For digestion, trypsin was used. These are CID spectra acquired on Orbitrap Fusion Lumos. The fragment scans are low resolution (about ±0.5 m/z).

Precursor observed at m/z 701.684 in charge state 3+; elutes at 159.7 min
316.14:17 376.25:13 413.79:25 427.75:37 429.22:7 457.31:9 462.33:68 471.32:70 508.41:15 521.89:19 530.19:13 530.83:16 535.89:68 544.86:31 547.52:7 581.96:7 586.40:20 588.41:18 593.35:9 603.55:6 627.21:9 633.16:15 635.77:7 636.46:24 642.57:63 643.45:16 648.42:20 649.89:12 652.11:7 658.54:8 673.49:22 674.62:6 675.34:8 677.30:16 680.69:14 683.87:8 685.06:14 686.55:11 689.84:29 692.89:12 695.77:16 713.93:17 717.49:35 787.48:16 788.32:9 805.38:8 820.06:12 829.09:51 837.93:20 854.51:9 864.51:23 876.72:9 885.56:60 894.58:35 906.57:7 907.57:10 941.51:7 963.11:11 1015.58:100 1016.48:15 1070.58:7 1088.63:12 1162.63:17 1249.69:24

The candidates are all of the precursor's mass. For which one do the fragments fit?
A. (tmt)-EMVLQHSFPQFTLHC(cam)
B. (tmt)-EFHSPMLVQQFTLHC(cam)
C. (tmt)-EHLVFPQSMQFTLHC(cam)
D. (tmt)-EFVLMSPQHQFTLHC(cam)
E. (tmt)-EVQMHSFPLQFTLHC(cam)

The peptide is (tmt)-EVQMHSFPLQFTLHC(cam) (E). Counting the matched b and y ions gives 11 for A, 14 for B, 12 for C, 15 for D and 25 for E.

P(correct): 0.99
Identified fragments: 316.14 -> y2 | 427.75 -> b5 2+ | 429.22 -> y3 | 471.32 -> b6 2+ | 508.41 -> y8 2+ | 530.19 -> y4 | 535.89 -> b7-H2O 2+ | 544.86 -> b7 2+ | 581.96 -> y9 2+ | 586.40 -> b3 | 593.35 -> b8 2+ | 642.57 -> b14 3+ | 649.89 -> b9 2+ | 677.30 -> y5 | 685.06 -> y11-H2O 2+ | 695.77 -> parent-H2O 3+ | 713.93 -> b10 2+ | 717.49 -> b4 | 787.48 -> b11 2+ or y6-H2O | 805.38 -> y6 | 829.09 -> b12-H2O 2+ | 837.93 -> b12 2+ | 854.51 -> b5 | 885.56 -> b13-H2O 2+ | 894.58 -> b13 2+ | 941.51 -> b6 | 963.11 -> b14 2+ | 1015.58 -> y8 | 1016.48 -> y8 isotope | 1070.58 -> b7-H2O | 1088.63 -> b7 | 1162.63 -> y9 | 1249.69 -> y10